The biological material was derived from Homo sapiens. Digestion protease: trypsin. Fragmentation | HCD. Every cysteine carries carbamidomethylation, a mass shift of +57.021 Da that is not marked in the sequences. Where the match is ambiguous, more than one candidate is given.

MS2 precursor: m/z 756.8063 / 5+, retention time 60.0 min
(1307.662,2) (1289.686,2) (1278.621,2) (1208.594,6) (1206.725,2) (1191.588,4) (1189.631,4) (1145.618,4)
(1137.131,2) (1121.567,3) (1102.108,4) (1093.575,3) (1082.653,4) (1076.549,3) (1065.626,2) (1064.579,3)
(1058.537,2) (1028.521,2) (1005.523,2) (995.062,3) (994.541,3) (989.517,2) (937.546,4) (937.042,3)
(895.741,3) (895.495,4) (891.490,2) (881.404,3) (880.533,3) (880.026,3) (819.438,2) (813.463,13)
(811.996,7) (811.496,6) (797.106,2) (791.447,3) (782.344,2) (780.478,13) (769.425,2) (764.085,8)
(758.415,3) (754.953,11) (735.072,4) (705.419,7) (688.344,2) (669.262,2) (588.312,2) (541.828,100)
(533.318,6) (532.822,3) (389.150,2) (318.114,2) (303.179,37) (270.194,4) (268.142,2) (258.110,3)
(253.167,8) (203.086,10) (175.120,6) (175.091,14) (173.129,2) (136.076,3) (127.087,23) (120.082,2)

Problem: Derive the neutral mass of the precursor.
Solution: Multiplying (m/z − 1.00728) by 5 gives a neutral mass of 3778.995 Da.

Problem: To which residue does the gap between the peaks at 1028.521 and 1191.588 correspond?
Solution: Gap 163.067: tyrosine (Y), residue mass 163.063.

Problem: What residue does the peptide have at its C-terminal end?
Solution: R = arginine.

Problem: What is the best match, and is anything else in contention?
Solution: AMADALLERGYSLVSGGTDNHLVLVDLRPKGLDGAR, 0.99

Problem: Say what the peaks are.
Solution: {"541.83": "y_10++", "303.18": "y_3+", "175.09": "a_2+", "813.46": "y_8+", "754.95": "y_14++", "203.09": "b_2+", "764.09": "y_22+++", "812.00": "y_15++ M+1", "705.42": "y_13++", "811.50": "y_15++", "533.32": "y_10-NH3++", "175.12": "y_1+", "1145.62": "y_22++", "735.07": "y_21+++", "270.19": "internal LR", "937.55": "y_17++ M+1", "1191.59": "b_11+", "1082.65": "y_10+", "1102.11": "y_21++", "136.08": "Imm-Y", "532.82": "y_10-H2O++", "880.53": "y_16++ M+1", "937.04": "y_17++", "258.11": "internal ADA", "880.03": "y_16++", "1028.52": "b_10+", "318.11": "internal MAD", "1065.63": "y_10-NH3+", "389.15": "b_4+", "797.11": "y_23+++", "1278.62": "b_12+", "588.31": "y_6+"}

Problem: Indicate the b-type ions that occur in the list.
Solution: b2, b4, b10, b11 and b12.